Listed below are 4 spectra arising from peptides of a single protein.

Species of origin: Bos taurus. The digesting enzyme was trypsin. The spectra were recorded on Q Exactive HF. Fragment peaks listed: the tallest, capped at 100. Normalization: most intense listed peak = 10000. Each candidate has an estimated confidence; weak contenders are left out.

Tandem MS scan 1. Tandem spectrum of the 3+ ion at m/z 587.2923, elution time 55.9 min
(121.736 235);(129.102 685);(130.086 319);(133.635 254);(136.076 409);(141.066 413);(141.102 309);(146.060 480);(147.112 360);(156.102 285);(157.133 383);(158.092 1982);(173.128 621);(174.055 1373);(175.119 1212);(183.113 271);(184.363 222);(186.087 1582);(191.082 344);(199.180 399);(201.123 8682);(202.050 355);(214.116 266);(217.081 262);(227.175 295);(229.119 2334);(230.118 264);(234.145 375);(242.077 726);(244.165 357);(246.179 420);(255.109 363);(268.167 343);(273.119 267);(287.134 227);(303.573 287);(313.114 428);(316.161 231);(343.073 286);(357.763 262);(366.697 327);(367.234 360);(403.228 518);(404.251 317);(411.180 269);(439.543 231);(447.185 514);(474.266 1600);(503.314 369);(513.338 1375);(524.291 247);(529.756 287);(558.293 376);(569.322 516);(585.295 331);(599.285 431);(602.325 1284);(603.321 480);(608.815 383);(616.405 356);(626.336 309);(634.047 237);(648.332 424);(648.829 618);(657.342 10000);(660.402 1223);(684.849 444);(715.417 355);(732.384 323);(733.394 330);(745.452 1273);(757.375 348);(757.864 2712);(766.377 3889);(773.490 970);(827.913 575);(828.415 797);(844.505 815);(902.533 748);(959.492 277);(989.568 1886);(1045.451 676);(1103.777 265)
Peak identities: y1+ = 175.119, y3+ = 403.228, y4+ = 474.266, y5+ = 602.325, y6+ = 715.417, y8+ = 959.492, y9++ = 558.293, y10++ = 608.815, y11++ = 657.342, y12++ = 766.377, b2+ = 229.119, b3+ = 447.185, b8+ = 1045.451, y1-NH3+ = 158.092, y2-NH3+ = 287.134, y5-NH3+ = 585.295, y11-H2O++ = 648.332, y11-NH3++ = 648.829, y12-H2O++ = 757.375, y12-NH3++ = 757.864, a2+ = 201.123
ID: DIW(+31.99)PTRDEIQAVER
Reliability: fairly high
Lower-ranked matches: none close

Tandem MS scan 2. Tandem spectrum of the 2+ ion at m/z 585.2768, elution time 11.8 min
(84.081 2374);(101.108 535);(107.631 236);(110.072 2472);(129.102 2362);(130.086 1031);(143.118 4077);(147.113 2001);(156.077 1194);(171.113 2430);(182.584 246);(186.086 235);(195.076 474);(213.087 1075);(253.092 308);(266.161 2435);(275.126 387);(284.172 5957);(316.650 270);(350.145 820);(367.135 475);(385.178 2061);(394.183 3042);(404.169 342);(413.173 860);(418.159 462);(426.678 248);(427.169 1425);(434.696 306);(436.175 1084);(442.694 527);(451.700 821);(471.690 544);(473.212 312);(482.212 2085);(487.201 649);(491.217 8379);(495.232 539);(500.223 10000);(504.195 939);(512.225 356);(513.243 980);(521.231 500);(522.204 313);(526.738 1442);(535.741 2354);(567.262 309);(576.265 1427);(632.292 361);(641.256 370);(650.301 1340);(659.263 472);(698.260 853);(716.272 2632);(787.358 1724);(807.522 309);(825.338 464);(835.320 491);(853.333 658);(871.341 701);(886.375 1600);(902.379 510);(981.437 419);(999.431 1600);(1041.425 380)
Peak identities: y1+ = 147.113, y2+ = 284.172, y4+ = 513.243, y5+ = 650.301, y6+ = 787.358, y6++ = 394.183, y7+ = 902.379, y7++ = 451.700, y8+ = 999.431, y8++ = 500.223, y9++ = 535.741, b2+ = 171.113, b8+ = 886.375, b9++ = 512.225, y1-H2O+ = 129.102, y1-NH3+ = 130.086, y2-H2O+ = 266.161, y4-H2O+ = 495.232, y5-H2O+ = 632.292, y5-H2O++ = 316.650, y6-H2O++ = 385.178, y7-H2O++ = 442.694, y8-H2O+ = 981.437, y8-H2O++ = 491.217, y9-H2O++ = 526.738, a2+ = 143.118, parent-H2O++ = 576.265, int. PD = 213.087, int. DH = 253.092, int. HH = 275.126, int. PDH = 350.145, int. HND = 367.135, int. PDHH = 487.201, int. DHHN = 504.195, int. PDHHND = 716.272, immonium K-NH3 = 84.081, immonium K = 101.108, immonium H = 110.072
ID: VAPDHHNDHK
Reliability: high
Lower-ranked matches: none close

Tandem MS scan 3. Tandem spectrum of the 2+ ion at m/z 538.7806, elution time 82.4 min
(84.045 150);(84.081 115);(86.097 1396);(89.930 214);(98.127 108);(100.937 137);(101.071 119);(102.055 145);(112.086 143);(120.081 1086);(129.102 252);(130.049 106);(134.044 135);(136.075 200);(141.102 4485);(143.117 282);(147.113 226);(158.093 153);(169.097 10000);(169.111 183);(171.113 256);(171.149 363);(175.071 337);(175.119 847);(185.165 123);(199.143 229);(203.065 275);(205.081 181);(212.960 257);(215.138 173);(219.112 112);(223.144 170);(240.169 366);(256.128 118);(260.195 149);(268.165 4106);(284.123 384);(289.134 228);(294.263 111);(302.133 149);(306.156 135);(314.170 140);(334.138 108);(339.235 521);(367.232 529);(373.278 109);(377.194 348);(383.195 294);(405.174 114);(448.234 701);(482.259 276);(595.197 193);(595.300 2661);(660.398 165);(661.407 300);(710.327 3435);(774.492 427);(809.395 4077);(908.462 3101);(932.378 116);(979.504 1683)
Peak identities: y1+ = 175.119, y2+ = 306.156, y3+ = 377.194, y4+ = 448.234, y5+ = 595.300, y6+ = 710.327, y7+ = 809.395, y8+ = 908.462, y9+ = 979.504, b2+ = 169.097, b3+ = 268.165, b4+ = 367.232, b5+ = 482.259, y1-NH3+ = 158.093, y2-NH3+ = 289.134, a2+ = 141.102, a3+ = 240.169, a4+ = 339.235, int. AV-CO = 143.117, int. AV = 171.113, int. VV-CO = 171.149, int. VV = 199.143, int. FA = 219.112, int. VVD = 314.170, int. DFA = 334.138, int. DFAA = 405.174, immonium R-NH3 = 112.086, immonium F = 120.081
ID: PAVVDFAAMR
Reliability: high
Lower-ranked matches: none close

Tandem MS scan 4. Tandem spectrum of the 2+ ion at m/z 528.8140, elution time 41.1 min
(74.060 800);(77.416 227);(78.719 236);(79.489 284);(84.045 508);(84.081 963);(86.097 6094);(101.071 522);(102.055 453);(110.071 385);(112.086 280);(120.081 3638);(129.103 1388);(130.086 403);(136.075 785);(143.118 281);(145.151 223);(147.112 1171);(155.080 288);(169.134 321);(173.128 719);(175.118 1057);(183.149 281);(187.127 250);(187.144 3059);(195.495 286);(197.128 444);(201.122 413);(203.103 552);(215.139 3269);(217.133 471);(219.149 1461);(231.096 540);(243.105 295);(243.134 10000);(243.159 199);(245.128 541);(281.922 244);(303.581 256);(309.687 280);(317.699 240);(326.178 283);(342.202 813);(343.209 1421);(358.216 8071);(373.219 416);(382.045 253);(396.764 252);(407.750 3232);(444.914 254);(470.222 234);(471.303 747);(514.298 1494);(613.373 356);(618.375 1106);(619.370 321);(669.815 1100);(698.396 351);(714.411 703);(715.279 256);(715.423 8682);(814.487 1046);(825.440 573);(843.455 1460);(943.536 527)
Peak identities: y1+ = 175.118, y3+ = 343.209, y4+ = 471.303, y5+ = 618.375, y5++ = 309.687, y6+ = 715.423, y6++ = 358.216, y7+ = 814.487, y7++ = 407.750, y8+ = 943.536, b2+ = 243.134, b3+ = 342.202, b6+ = 714.411, y3-NH3+ = 326.178, y6-NH3+ = 698.396, a2+ = 215.139, int. VP-CO = 169.134, int. VP = 197.128, int. PF-CO = 217.133, int. PF = 245.128, immonium E-H2O = 84.045, immonium K-NH3 = 84.081, immonium L/I = 86.097, immonium E = 102.055, immonium R-NH3 = 112.086, immonium F = 120.081
ID: IEVPFKPAR
Reliability: high
Lower-ranked matches: none close

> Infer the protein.
Cytoplasmic aconitate hydratase (ACO1, Q0VCU1).

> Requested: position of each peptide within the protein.
IEVPFKPAR (74-82), PAVVDFAAMR (92-101), VAPDHHNDHK (404-413), DIWPTRDEIQAVER (588-601).

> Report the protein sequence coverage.
The peptides cover 43 of the 889 residues, i.e. 5%.